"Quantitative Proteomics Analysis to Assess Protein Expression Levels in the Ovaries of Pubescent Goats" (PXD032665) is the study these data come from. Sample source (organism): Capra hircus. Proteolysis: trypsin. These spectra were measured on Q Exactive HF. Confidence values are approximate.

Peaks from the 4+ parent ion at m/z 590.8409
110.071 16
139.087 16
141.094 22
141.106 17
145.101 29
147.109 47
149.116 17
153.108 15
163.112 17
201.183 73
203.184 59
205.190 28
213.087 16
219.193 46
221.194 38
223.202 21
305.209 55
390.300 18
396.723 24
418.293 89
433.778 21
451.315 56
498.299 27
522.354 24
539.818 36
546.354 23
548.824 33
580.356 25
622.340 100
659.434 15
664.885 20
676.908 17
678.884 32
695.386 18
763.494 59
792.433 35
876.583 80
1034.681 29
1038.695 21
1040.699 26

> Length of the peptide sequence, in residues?
12 residues long.

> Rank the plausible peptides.
1) [iTRAQ8plex]-EK[iTRAQ8plex]ETM[Oxidation]IIVPDEK[iTRAQ8plex] (very strong)

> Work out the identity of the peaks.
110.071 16 unassigned
139.087 16 unassigned
141.094 22 unassigned
141.106 17 unassigned
145.101 29 unassigned
147.109 47 unassigned
149.116 17 unassigned
153.108 15 unassigned
163.112 17 unassigned
201.183 73 unassigned
203.184 59 unassigned
205.190 28 unassigned
213.087 16 unassigned
219.193 46 unassigned
221.194 38 unassigned
223.202 21 unassigned
305.209 55 tag ion
390.300 18 unassigned
396.723 24 y4^2+
418.293 89 unassigned
433.778 21 b2^2+
451.315 56 y1
498.299 27 b3^2+
522.354 24 unassigned
539.818 36 b4-18^2+
546.354 23 unassigned
548.824 33 b4^2+
580.356 25 y2
622.340 100 b5^2+
659.434 15 unassigned
664.885 20 unassigned
676.908 17 unassigned
678.884 32 b6^2+
695.386 18 y3
763.494 59 unassigned
792.433 35 y4
876.583 80 unassigned
1034.681 29 unassigned
1038.695 21 unassigned
1040.699 26 unassigned

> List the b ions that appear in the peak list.
b2, b3, b4, b5 and b6.

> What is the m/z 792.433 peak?
You are looking at y4 at m/z 792.433, which corresponds to the last 4 residues (PDEK), charge 1+.

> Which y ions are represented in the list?
y1, y2, y3 and y4.